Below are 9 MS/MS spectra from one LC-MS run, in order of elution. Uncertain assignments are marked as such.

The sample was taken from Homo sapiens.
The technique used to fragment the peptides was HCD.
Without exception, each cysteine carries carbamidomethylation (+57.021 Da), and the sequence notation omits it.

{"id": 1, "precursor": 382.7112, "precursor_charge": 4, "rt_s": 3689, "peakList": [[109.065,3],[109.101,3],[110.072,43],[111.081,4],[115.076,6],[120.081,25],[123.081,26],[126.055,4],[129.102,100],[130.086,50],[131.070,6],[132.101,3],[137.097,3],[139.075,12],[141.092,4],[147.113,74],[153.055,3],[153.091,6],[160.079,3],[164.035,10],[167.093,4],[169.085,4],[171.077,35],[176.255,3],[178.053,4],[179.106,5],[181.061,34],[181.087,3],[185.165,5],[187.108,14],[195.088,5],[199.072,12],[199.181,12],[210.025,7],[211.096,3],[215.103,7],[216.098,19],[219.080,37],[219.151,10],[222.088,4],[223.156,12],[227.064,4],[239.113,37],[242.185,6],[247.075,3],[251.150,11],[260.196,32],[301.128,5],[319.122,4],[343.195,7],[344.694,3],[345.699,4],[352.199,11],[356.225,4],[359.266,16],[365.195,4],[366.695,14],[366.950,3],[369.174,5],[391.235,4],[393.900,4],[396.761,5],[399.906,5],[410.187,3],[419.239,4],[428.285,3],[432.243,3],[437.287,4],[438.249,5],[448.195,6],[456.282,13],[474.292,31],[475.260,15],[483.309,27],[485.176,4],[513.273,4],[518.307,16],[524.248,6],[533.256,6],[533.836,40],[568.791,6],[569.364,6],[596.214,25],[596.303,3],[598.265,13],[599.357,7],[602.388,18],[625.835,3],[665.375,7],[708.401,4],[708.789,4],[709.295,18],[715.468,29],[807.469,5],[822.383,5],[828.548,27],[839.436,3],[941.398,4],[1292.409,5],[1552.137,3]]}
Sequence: SQN[Deamidated]MTHIIKDVIK
Est. probability: 90%
Other candidates: SQNMTHIIKDVIK as its M+1 isotope (prob. 5%)
Deamidation and a 13C precursor both add about 1 Da.
Assigned peaks, taking the likeliest candidate: immonium H at 110.07 | y1-H2O at 129.10 | y1-NH3 at 130.09 | y1 at 147.11 | b2-NH3 at 199.07 | b2 at 216.10 | y2-H2O at 242.19 | y2 at 260.20 | internal KDV at 343.20 | internal THI at 352.20 | y9^3 at 356.23 | y3 at 359.27 | y10^3 at 399.91 | y11^3 at 438.25 | y4-H2O at 456.28 | y4 at 474.29 | y8^2 at 483.31 | y9^2 at 533.84 | y10^2 at 599.36 | y5 at 602.39 | y6 at 715.47 | y7 at 828.55

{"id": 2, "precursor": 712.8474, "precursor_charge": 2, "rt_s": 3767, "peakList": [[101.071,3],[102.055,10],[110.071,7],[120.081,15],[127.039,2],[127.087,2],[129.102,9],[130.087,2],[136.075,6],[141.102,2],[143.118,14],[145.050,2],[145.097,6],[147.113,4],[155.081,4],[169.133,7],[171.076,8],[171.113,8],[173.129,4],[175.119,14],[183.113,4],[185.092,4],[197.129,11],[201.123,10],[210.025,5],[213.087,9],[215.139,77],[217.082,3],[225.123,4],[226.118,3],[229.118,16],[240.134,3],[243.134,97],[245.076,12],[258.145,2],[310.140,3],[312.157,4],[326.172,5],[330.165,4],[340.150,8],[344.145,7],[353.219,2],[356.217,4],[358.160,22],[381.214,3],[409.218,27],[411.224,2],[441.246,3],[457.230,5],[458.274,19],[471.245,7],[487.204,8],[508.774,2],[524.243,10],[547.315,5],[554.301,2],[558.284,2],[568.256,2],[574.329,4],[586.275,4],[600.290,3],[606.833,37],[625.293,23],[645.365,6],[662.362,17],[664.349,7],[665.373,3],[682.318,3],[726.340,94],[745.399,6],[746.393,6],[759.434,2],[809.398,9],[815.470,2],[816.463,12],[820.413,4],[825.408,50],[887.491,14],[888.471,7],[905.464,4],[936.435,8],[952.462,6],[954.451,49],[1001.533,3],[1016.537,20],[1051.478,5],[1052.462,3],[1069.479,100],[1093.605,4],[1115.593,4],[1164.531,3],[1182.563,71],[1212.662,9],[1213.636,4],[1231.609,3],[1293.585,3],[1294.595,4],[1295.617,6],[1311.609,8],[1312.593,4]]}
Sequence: LEIDEVTTDSFR
Est. probability: 99%
Assigned peaks: immonium E at 102.06 | immonium F at 120.08 | internal VT-CO at 173.13 | y1 at 175.12 | internal VT-H2O at 183.11 | internal VT at 201.12 | a2 at 215.14 | internal TD at 217.08 | b2-H2O at 225.12 | internal ID at 229.12 | b2 at 243.13 | internal DE at 245.08 | internal EVT-H2O at 312.16 | internal EVT at 330.17 | internal EID-H2O at 340.15 | internal DEV at 344.15 | b3 at 356.22 | internal EID at 358.16 | y3 at 409.22 | internal IDEV at 457.23 | b4 at 471.25 | internal EIDE at 487.20 | y4 at 524.24 | b5 at 600.29 | y5 at 625.29 | y6 at 726.34 | y7 at 825.41 | y8-H2O at 936.44 | y8 at 954.45 | y9 at 1069.48 | y10 at 1182.56 | y11-H2O at 1293.59 | y11-H2O iso1 at 1294.60 | y11 at 1311.61

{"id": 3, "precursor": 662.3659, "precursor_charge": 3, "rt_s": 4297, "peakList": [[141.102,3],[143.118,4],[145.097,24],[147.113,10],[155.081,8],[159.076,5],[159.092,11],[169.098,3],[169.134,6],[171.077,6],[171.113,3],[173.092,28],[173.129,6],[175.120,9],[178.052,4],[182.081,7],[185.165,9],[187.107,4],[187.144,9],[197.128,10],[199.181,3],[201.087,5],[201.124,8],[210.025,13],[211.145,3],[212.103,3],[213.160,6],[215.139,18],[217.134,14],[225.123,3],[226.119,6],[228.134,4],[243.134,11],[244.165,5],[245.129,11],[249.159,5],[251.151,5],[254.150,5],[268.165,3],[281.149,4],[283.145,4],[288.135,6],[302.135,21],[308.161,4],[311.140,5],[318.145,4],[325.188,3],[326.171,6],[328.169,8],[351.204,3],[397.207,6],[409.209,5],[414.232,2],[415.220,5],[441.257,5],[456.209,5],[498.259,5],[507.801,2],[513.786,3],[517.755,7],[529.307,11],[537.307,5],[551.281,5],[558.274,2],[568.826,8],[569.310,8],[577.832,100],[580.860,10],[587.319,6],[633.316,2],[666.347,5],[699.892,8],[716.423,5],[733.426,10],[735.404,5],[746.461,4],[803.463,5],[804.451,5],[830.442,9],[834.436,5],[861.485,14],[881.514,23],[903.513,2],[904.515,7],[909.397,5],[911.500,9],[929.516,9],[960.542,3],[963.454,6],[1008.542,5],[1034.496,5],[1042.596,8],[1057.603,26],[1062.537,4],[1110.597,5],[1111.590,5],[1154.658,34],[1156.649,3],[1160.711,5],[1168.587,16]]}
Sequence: TAELTAPFPPVGAPVKFN[Deamidated]K
Est. probability: 99%
Assigned peaks: internal AP-CO at 141.10 | a2 at 145.10 | y1 at 147.11 | b2-H2O at 155.08 | internal AP at 169.10 | internal PV-CO at 169.13 | b2 at 173.09 | internal LT-CO at 187.14 | internal PV at 197.13 | internal AE at 201.09 | internal LT at 215.14 | internal PF-CO at 217.13 | internal EL-H2O at 225.12 | internal GAP at 226.12 | internal VGA at 228.13 | internal EL at 243.13 | internal PF at 245.13 | internal PVG at 254.15 | internal APV at 268.17 | b3 at 302.14 | internal PVGA at 325.19 | internal PPVG at 351.20 | b4-H2O at 397.21 | y3 at 409.21 | b4 at 415.22 | b5-H2O at 498.26 | y10^2 at 529.31 | y4 at 537.31 | y11^2 at 577.83 | internal PVKFN[Deamidated] at 587.32 | b7-H2O at 666.35 | y13^2 at 699.89 | y6 at 733.43 | y14^2 at 735.40 | y8 at 861.49 | y9 at 960.54 | y10 at 1057.60 | y11 at 1154.66

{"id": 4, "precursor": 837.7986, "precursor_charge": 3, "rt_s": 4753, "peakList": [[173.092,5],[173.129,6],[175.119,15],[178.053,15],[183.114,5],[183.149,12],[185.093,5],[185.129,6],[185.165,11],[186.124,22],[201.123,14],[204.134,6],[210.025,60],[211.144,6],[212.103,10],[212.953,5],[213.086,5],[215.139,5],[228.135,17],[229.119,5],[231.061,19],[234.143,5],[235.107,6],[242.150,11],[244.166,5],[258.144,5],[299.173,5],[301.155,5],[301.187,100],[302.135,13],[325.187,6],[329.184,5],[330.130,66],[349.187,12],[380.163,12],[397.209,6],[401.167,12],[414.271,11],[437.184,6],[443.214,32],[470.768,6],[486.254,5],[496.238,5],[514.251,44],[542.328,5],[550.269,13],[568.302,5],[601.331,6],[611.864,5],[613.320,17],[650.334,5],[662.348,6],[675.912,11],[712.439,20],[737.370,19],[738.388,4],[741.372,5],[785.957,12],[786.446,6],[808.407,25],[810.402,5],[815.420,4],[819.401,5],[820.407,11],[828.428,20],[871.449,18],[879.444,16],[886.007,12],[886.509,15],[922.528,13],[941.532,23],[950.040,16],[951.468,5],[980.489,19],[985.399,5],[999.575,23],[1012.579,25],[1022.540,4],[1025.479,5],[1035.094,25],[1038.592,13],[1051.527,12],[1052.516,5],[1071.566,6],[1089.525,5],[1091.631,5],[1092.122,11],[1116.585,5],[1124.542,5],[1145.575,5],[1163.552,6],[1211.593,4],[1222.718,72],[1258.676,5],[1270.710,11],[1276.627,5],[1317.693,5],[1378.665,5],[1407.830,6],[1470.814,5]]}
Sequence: DDVLAVQSLYGKPLGGSVAVQLPGK
Est. probability: 99%
Assigned peaks: internal SL-CO at 173.13 | internal SL-H2O at 183.11 | internal PL-CO at 183.15 | internal LA at 185.13 | y2-H2O at 186.12 | internal SL at 201.12 | y2 at 204.13 | internal PL at 211.14 | internal VQ at 228.14 | b2 at 231.06 | internal QL at 242.15 | internal SVA at 258.14 | internal AVQ at 299.17 | y3 at 301.19 | a3 at 302.14 | internal PLGG at 325.19 | internal QSL at 329.18 | b3 at 330.13 | internal YGK at 349.19 | y4 at 414.27 | b4 at 443.21 | a5 at 486.25 | b5-H2O at 496.24 | b5 at 514.25 | y5 at 542.33 | y13^2 at 611.86 | b6 at 613.32 | y14^2 at 675.91 | y7 at 712.44 | b7 at 741.37 | y16^2 at 785.96 | b8-H2O at 810.40 | y18^2 at 886.01 | y18^2 iso1 at 886.51 | y19-NH3^2 at 941.53 | y19^2 at 950.04 | y20^2 at 999.58 | y11 at 1012.58 | y21^2 at 1035.09 | y22^2 at 1091.63 | y13 at 1222.72 | y15 at 1407.83

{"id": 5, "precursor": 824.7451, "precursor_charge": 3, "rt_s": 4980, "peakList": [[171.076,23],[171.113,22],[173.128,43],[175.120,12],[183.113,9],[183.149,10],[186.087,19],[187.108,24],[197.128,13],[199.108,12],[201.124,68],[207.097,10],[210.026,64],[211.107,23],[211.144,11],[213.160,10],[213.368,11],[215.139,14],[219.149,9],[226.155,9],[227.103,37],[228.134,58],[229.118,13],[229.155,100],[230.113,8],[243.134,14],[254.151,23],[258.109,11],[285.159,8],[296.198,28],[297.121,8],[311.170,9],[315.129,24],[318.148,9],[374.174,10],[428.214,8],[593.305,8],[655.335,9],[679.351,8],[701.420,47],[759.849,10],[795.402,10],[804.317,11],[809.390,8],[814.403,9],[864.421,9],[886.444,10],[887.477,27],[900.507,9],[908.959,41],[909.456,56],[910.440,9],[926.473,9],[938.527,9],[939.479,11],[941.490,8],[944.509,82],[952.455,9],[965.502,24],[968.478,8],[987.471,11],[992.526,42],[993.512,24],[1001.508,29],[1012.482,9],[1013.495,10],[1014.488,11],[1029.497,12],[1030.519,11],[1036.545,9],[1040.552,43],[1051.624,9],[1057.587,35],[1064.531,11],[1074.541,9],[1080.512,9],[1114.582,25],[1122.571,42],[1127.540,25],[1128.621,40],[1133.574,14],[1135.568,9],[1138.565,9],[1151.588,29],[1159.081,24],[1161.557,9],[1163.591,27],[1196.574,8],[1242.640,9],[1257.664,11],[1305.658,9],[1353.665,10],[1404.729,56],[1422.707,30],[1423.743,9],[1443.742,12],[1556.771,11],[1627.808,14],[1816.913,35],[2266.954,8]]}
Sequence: VQGQELPEFWEALGGEPSEIKK as its M+1 isotope
Est. probability: 80%
Other candidates: VQGQ[Deamidated]ELPEFWEALGGEPSEIKK (prob. 5%)
Assigned peaks, taking the likeliest candidate: b2-NH3 at 211.11 | b2 at 228.13 | b3 at 285.16 | internal GQE-H2O at 297.12 | internal GQE at 315.13 | internal PEF at 374.17 | internal GQEL at 428.21 | b6 at 655.34 | y6 at 701.42 | b8-NH3 at 864.42 | y8 at 887.48 | y16^2 at 908.96 | y16^2 iso1 at 909.46 | y9 at 944.51 | y17^2 at 965.50 | y10-NH3 at 1040.55 | y10 at 1057.59 | y20^2 at 1122.57 | y11 at 1128.62 | b10-H2O at 1196.57 | y12 at 1257.66 | y13 at 1443.74 | y16 at 1816.91

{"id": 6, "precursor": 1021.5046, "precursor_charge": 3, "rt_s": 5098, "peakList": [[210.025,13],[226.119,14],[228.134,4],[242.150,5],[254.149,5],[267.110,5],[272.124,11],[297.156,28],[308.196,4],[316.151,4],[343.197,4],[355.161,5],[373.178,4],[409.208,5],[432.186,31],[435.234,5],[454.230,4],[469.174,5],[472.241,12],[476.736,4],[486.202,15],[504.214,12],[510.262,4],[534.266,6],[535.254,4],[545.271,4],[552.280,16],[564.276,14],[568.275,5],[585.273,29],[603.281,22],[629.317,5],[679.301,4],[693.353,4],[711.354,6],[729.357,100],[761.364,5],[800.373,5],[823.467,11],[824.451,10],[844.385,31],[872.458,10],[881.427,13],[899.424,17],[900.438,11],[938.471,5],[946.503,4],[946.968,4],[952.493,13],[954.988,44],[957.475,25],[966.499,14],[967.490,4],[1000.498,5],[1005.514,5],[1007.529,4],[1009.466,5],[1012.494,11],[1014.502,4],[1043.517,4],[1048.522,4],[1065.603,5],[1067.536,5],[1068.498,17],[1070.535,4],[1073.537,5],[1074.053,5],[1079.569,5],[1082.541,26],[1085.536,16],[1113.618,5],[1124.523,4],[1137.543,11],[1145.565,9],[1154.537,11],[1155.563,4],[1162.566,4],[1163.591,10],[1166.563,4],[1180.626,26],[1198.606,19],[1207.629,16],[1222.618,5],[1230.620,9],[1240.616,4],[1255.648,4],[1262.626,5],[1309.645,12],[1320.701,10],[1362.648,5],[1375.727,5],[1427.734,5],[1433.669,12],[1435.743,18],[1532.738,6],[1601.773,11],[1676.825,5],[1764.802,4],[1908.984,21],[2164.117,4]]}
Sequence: GVN[Deamidated]VTMPAQPGTPPLSSTQLQIDPSLHEF
Est. probability: 98%
Assigned peaks: internal QP at 226.12 | internal QL at 242.15 | internal HE at 267.11 | b3 at 272.12 | internal PAQ at 297.16 | internal PPL at 308.20 | internal N[Deamidated]VT at 316.15 | internal TQL at 343.20 | y3 at 432.19 | internal PSLH at 435.23 | b5-H2O at 454.23 | b5 at 472.24 | y9-H2O^2 at 534.27 | y4 at 545.27 | internal PAQPGT at 552.28 | internal PSLHE at 564.28 | b6-H2O at 585.27 | b6 at 603.28 | y6-H2O at 711.35 | y6 at 729.36 | y7 at 844.39 | b9-H2O at 881.43 | b9 at 899.42 | y17^2 at 954.99 | y8 at 957.48 | y18^2 at 1005.51 | y9-H2O at 1067.54 | y9-NH3 at 1068.50 | y20-H2O^2 at 1073.54 | y20-NH3^2 at 1074.05 | y20^2 at 1082.54 | y9 at 1085.54 | b12-NH3 at 1137.54 | b12 at 1154.54 | y10 at 1198.61 | y23^2 at 1230.62 | y11-NH3 at 1309.65 | y12 at 1427.73 | y14 at 1601.77 | y17 at 1908.98 | y20 at 2164.12

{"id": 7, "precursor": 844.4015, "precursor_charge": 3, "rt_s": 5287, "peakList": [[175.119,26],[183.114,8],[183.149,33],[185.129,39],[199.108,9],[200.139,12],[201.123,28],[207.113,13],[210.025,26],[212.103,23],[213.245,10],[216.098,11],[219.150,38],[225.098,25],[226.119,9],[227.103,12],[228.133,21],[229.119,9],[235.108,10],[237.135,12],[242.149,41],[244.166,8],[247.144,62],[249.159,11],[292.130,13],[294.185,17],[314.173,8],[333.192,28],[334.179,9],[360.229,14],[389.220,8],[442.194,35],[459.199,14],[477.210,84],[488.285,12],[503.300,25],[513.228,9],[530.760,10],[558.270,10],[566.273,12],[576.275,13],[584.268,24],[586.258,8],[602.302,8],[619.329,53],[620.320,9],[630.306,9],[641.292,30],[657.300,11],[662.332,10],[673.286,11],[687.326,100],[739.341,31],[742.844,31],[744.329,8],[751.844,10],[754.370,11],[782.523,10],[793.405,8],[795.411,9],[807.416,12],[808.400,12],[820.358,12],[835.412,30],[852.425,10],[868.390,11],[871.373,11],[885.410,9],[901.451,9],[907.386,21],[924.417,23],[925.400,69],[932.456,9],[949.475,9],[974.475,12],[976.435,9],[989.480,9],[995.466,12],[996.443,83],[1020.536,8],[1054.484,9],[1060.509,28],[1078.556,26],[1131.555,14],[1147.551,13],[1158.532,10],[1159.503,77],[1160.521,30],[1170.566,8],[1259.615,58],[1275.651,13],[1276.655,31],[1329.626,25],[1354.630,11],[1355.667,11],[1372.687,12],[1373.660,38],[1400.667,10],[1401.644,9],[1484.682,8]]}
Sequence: VFLQMPSEQAAGLYAGQ[Deamidated]YVHSSF
Est. probability: 99%
Assigned peaks: a2 at 219.15 | y2-H2O at 235.11 | internal AGL at 242.15 | b2 at 247.14 | internal YAG at 292.13 | internal GLY at 334.18 | b3 at 360.23 | internal FLQ at 389.22 | internal PSEQ at 442.19 | y4-H2O at 459.20 | y4 at 477.21 | b4 at 488.29 | internal PSEQA at 513.23 | y5-H2O at 558.27 | y5 at 576.28 | internal PSEQAA at 584.27 | b5-NH3 at 602.30 | b5 at 619.33 | y6 at 739.34 | y7 at 868.39 | y8-H2O at 907.39 | y8 at 925.40 | b8 at 932.46 | y9 at 996.44 | b9 at 1060.51 | b10 at 1131.56 | y10 at 1159.50 | b12 at 1259.62 | y12 at 1329.63 | b13-NH3 at 1355.67 | b13 at 1372.69 | y13 at 1400.67

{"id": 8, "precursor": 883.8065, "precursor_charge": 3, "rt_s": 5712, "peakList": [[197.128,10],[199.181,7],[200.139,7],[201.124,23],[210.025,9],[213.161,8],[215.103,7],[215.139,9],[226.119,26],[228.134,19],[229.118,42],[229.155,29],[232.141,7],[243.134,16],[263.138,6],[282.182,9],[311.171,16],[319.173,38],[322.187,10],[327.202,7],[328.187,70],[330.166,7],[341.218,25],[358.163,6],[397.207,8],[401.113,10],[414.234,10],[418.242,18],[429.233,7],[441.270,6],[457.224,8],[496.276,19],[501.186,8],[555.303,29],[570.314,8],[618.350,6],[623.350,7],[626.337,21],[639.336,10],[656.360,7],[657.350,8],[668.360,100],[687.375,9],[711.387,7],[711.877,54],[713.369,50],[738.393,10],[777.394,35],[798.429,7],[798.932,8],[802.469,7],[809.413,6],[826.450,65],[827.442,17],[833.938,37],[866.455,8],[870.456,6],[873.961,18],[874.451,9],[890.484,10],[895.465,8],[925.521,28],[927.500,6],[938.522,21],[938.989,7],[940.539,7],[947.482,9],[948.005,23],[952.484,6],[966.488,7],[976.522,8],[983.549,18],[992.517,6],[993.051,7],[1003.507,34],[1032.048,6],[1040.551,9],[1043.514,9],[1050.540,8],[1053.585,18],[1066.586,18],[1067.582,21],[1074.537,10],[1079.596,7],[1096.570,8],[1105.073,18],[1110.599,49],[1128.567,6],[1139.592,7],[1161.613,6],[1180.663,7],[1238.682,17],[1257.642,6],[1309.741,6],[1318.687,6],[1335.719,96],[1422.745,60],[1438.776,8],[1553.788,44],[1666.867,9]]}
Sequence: LDVLESVNLLMSPQGQVLSAHVSGR
Est. probability: 99%
Assigned peaks: internal NL-CO at 200.14 | a2 at 201.12 | internal VL at 213.16 | internal DV at 215.10 | internal LE-CO at 215.14 | internal PQ at 226.12 | internal NL at 228.13 | b2 at 229.12 | y2 at 232.14 | internal LE at 243.13 | y3 at 319.17 | internal VNL at 327.20 | b3 at 328.19 | internal LES at 330.17 | internal NLL at 341.22 | internal SVNL at 414.23 | y4 at 418.24 | internal VLES at 429.23 | b4 at 441.27 | y5 at 555.30 | b5 at 570.31 | internal PQGQVL at 623.35 | y6 at 626.34 | b6-H2O at 639.34 | b6 at 657.35 | y13^2 at 668.36 | y14^2 at 711.88 | y7 at 713.37 | y15^2 at 777.39 | y8 at 826.45 | y16^2 at 833.94 | b8 at 870.46 | y17^2 at 890.48 | y9 at 925.52 | y18-NH3^2 at 938.99 | b9 at 983.55 | y20-NH3^2 at 1032.05 | y20^2 at 1040.55 | y10 at 1053.59 | b10-NH3 at 1079.60 | y21-NH3^2 at 1096.57 | y21^2 at 1105.07 | y11 at 1110.60 | y22^2 at 1161.61 | y13-NH3 at 1318.69 | y13 at 1335.72 | y14 at 1422.75 | y15 at 1553.79 | y16 at 1666.87

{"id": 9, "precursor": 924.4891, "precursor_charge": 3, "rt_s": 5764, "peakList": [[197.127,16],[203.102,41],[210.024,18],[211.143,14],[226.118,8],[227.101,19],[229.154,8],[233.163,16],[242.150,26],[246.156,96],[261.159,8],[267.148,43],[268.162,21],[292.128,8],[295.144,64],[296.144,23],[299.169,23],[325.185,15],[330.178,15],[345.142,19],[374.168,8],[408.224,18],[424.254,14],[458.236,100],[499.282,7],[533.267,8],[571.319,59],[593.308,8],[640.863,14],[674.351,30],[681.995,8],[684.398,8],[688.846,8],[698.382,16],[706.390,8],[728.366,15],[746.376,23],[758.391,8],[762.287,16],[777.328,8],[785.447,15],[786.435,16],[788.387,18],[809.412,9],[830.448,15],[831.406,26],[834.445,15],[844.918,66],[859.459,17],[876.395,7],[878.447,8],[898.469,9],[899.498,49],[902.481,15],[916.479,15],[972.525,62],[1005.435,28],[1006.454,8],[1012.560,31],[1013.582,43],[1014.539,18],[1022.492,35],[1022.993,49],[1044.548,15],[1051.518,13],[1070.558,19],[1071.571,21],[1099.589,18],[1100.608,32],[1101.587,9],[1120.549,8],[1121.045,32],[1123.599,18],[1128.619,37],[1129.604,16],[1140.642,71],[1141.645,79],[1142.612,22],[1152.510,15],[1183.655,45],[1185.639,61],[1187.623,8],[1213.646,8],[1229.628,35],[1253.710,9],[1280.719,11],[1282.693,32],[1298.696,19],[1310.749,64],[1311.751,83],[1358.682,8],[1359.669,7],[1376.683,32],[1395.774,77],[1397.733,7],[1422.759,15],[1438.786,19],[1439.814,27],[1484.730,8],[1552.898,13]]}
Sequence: YGAAGLGGVLGGAGQFPLGGVAARPGFGLSP
Est. probability: 99%
Assigned peaks: y2 at 203.10 | internal AGL at 242.15 | b3 at 292.13 | internal AGLG at 299.17 | internal PLGG at 325.19 | internal PLGGV at 424.25 | b6 at 533.27 | y14-H2O^2 at 640.86 | y7 at 674.35 | y15^2 at 698.38 | b9-H2O at 728.37 | b9 at 746.38 | y8 at 830.45 | b10 at 859.46 | b11-H2O at 898.47 | b11 at 916.48 | y10 at 972.53 | b13 at 1044.55 | b14 at 1101.59 | y12 at 1128.62 | y13 at 1185.64 | b15 at 1229.63 | y14-H2O at 1280.72 | y14 at 1298.70 | b16-H2O at 1358.68 | b16-NH3 at 1359.67 | b16 at 1376.68 | y15 at 1395.77